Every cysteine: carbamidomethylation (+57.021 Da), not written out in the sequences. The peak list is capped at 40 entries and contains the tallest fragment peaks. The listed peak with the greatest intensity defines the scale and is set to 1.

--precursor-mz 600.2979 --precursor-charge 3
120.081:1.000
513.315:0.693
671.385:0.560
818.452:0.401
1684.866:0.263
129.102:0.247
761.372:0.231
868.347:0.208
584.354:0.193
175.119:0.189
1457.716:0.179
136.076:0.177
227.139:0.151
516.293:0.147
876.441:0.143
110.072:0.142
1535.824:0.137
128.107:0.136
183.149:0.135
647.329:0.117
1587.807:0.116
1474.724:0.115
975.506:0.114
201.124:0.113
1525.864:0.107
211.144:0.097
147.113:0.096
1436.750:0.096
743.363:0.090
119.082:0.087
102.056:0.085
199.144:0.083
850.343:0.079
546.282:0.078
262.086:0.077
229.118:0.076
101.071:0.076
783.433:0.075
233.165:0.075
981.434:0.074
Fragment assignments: 101.071 -> Q immonium, 102.056 -> E immonium, 120.081 -> F immonium, 175.119 -> y1, 183.149 -> int(PL-28), 211.144 -> int(PL), 513.315 -> y4, 584.354 -> y5, 671.385 -> y6, 818.452 -> y7, 850.343 -> b7-18, 868.347 -> b7, 981.434 -> b8
ID: SCKDETFLFSAPLQR
ID confidence: 90%
Chemical formula: C79H123N21O25S
Error: -0.1 ppm
Share of listed intensity explained: 52%
Species: Gallus gallus
Neutral mass: 1797.872 Da
Order taken from the database: S1-F7, P12-Q14

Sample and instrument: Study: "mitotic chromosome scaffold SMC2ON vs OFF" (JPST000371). Biological source: Gallus gallus. The sample: material: mitotic chromosome scaffold; silac mix: SMC2 on versus SMC2 off. Cleaved with trypsin. Source instrument: LTQ Orbitrap Velos.